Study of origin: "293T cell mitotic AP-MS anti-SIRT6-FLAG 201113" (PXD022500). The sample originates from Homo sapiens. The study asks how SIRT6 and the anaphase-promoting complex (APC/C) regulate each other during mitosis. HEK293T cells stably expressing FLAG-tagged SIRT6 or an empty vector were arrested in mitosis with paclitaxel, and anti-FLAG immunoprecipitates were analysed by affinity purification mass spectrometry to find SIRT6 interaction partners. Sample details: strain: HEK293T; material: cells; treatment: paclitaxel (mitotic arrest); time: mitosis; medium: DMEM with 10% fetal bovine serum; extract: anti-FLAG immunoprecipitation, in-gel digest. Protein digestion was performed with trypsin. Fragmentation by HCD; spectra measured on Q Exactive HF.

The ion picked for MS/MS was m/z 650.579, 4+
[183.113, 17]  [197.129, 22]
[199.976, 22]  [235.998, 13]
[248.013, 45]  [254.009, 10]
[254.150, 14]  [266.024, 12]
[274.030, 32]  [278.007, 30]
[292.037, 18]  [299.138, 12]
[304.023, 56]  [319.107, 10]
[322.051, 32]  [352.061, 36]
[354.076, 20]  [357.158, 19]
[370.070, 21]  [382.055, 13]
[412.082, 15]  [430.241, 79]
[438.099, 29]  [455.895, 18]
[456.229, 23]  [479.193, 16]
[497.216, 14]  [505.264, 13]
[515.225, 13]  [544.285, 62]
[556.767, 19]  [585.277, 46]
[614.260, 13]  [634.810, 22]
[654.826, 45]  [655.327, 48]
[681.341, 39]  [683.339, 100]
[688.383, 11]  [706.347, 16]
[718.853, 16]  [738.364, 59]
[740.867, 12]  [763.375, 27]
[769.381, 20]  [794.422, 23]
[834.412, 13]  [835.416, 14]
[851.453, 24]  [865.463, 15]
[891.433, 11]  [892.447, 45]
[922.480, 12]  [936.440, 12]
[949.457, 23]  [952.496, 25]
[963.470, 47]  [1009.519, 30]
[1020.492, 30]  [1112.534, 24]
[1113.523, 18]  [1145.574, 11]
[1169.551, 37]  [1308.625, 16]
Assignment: KVWYEWAVTAPVC[Carbamidomethyl]SAIH[Carbamidomethyl]NPTGR 70%
Measured neutral mass: 2598.287 Da
Assignments: {"y12^2+": 683.339, "y4": 430.241, "y5": 544.285, "y6": 738.364, "b7": 963.470, "y10^2+": 585.277, "b6": 892.447, "y10": 1169.551, "y9": 1009.519, "y7": 851.453, "y12^3+ isotope": 456.229, "y11^2+": 634.810, "internal PV": 197.129, "y14^2+": 769.381, "internal PVC[Carbamidomethyl]": 357.158, "y12^3+": 455.895, "y13^2+": 718.853, "b5": 706.347, "internal WYE": 479.193, "internal PVC[Carbamidomethyl]SA": 515.225, "y7-NH3": 834.412, "y9^2+": 505.264, "y8": 922.480, "b9-H2O": 1145.574, "internal C[Carbamidomethyl]SA": 319.107}